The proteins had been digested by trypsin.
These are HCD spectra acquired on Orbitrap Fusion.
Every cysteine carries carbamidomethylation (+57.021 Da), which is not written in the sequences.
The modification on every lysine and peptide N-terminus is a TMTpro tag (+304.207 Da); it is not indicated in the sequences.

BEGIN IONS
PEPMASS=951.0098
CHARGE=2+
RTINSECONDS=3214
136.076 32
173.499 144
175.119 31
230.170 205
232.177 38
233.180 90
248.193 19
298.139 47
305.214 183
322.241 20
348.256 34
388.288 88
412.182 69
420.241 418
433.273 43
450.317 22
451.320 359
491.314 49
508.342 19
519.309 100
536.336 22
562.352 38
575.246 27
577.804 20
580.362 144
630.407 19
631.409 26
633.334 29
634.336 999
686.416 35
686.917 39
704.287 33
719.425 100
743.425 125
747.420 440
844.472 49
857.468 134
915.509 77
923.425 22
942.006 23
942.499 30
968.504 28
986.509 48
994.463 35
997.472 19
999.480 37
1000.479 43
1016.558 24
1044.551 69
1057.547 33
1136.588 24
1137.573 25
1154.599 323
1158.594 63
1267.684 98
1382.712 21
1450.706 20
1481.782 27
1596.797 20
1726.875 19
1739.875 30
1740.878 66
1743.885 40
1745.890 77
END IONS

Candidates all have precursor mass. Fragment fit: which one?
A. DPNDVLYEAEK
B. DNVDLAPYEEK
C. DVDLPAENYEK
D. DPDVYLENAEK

C, that is, DVDLPAENYEK.

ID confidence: confident
Marked peaks: 136.076 -> imm Y | 298.139 -> internal PAE | 305.214 -> tag ion | 412.182 -> internal PAEN | 420.241 -> b1 | 451.320 -> y1 | 491.314 -> a2 | 519.309 -> b2 | 562.352 -> y2-H2O | 575.246 -> internal PAENY | 577.804 -> y7²⁺ | 580.362 -> y2 | 634.336 -> b3 | 704.287 -> internal PAENYE | 719.425 -> a4 | 743.425 -> y3 | 747.420 -> b4 | 844.472 -> b5 | 857.468 -> y4 | 915.509 -> b6 | 942.006 -> prec-H2O²⁺ | 942.499 -> prec-NH3²⁺ | 968.504 -> y5-H2O | 986.509 -> y5 | 1016.558 -> a7 | 1044.551 -> b7 | 1057.547 -> y6 | 1136.588 -> y7-H2O | 1137.573 -> y7-NH3 | 1154.599 -> y7 | 1158.594 -> b8 | 1267.684 -> y8 | 1382.712 -> y9 | 1450.706 -> b10 | 1481.782 -> y10